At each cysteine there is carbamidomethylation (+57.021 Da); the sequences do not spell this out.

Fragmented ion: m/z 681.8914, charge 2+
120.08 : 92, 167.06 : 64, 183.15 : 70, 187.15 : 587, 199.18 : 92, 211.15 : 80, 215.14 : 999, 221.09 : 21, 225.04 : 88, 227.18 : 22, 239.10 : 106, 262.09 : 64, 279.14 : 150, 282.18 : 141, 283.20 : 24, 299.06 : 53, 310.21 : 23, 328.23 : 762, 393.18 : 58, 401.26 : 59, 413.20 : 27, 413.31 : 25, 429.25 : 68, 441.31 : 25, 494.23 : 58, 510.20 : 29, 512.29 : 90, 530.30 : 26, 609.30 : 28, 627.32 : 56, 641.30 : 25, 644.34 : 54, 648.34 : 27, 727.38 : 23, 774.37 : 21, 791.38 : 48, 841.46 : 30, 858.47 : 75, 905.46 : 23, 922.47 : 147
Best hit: TILIPLAFTNM[+15.9949]L [99%]
Monoisotopic mass: 1361.7629 Da
Matched intensity: 82%
Bond coverage: 7 of 11
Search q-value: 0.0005
Protein: Pectinesterase inhibitor 12 (PMEI12, Q9FJR5)
Taxon: Arabidopsis thaliana
Residues the ladder does not order: T1-I2, P5-A7, M11-L12
Peak labels:
b2: 215.14
b3: 328.23
a2: 187.15
y2: 279.14
y8: 922.47
PLA internal: 282.18
IL-CO internal: 199.18
immonium F: 120.08
IP internal: 211.15
y8-CH4SO: 858.47
IP-CO internal: 183.15
PLAF internal: 429.25
NM[+15.9949] internal: 262.09
y4: 494.23
y3: 393.18
FTNM[+15.9949] internal: 510.20
y6-CH4SO: 648.34
PLAFT internal: 530.30
y5: 641.30
a4: 413.31
b4: 441.31
b3-H2O: 310.21
IL internal: 227.18

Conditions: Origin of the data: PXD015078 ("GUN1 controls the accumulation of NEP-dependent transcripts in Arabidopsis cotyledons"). The biological material was derived from Arabidopsis thaliana. Experimental condition: strain: Col-0; genotype: wild type; material: seedlings (cotyledons); treatment: lincomycin; time: 6 days after sowing; extract: soluble protein fraction. The peptides come from proteins digested with trypsin. The spectra were recorded on Q Exactive.